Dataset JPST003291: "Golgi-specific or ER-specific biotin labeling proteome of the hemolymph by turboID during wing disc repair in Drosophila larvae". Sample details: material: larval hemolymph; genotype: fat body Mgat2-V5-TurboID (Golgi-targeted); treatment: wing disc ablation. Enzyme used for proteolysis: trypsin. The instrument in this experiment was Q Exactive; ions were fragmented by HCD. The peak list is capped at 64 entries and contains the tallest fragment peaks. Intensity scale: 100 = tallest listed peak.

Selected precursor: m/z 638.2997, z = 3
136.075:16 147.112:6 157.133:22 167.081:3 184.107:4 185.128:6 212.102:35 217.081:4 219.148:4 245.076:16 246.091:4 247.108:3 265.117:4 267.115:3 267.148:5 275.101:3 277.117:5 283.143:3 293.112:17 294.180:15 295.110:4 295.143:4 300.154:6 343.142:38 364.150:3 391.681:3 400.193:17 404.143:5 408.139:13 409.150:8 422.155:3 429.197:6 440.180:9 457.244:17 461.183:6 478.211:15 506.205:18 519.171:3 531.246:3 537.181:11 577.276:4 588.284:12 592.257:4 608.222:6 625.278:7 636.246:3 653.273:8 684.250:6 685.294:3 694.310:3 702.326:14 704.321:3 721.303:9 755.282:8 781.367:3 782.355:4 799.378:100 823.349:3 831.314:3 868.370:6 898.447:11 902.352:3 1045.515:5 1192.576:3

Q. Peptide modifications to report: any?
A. No.

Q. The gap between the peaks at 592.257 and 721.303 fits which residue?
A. The peaks are 129.046 apart, matching glutamate (E) with residue mass 129.043.

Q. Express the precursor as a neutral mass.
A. 1911.877 Da, from (m/z − 1.00728) × 3.

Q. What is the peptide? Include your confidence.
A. AIDEYEFFVPNMYFK
ID confidence: 99%
Also possible: nothing close

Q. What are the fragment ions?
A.
m/z 136.075: imm. Y
m/z 147.112: y1
m/z 157.133: a2
m/z 184.107: PN-CO internal
m/z 185.128: b2
m/z 212.102: PN internal
m/z 217.081: DE-CO internal
m/z 245.076: DE internal
m/z 246.091: NM internal
m/z 265.117: EY-CO internal
m/z 267.115: MY-CO internal
m/z 267.148: FF-CO internal
m/z 275.101: EY-H2O internal
m/z 277.117: EF internal
m/z 293.112: EY internal
m/z 294.180: y2
m/z 295.110: MY internal
m/z 295.143: FF internal
m/z 300.154: b3
m/z 343.142: PNM internal
m/z 391.681: y6-NH3++
m/z 400.193: y6++
m/z 404.143: EYE-H2O internal
m/z 408.139: DEY internal
m/z 409.150: NMY internal
m/z 422.155: EYE internal
m/z 429.197: b4
m/z 440.180: YEF internal
m/z 457.244: y3
m/z 506.205: PNMY internal
m/z 537.181: DEYE internal
m/z 588.284: y4
m/z 592.257: b5
m/z 653.273: PNMYF internal
m/z 685.294: y5-NH3
m/z 702.326: y5
m/z 721.303: b6
m/z 782.355: y6-NH3
m/z 799.378: y6
m/z 868.370: b7
m/z 898.447: y7
m/z 1045.515: y8
m/z 1192.576: y9

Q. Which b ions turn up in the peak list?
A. b2, b3, b4, b5, b6 and b7.

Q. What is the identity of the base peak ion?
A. Assignment for m/z 799.378: y6, i.e. the last 6 residues (PNMYFK), charge 1+.